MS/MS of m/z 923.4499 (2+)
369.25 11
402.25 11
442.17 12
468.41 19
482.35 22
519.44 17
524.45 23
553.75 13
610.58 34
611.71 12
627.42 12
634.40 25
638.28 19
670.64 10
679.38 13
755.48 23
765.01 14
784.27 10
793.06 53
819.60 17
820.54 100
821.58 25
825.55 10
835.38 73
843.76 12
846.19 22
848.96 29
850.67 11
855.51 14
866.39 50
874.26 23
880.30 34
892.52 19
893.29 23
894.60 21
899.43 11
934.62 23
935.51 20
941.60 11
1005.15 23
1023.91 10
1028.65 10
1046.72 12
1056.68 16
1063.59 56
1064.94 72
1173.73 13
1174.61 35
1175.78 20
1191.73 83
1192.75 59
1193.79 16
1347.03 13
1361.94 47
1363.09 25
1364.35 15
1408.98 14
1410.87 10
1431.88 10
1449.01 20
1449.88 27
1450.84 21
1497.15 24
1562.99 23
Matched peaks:
y(5): 519.44
y(6) +D: 634.40
y(8) +GE: 820.54
y(9) +N: 934.62
y(10) +E: 1063.59
y(11) +Q: 1191.73
y(13) +GI: 1361.94
y(17)²⁺: 874.26
y(11)-NH3: 1174.61
b(5)-NH3: 468.41
b(6)-H2O: 524.45
b(9)-H2O: 894.60
y(8) iso1: 821.58
y(11)-NH3 iso1: 1175.78
y(11) iso1: 1192.75
y(13) iso1: 1363.09
Proposed sequence: VGQLSGIQENGEDVSSAR (99%)
Chemical formula: C74H124N24O31; Explained intensity: 38%; Cleavages seen: 8 of 17; Protein match: Probable translation initiation factor IF-2 (infB, A0A8T5C3N7); Protein's organism: Haloferax volcanii; Measured neutral mass: 1844.885 Da

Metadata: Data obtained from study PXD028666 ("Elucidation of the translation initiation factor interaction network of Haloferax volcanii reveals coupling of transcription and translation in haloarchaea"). Biological source: Haloferax volcanii. The protease here was trypsin. Acquisition details: instrument LTQ Orbitrap Velos, fragmentation CID. Fragment tolerance: 0.5 m/z.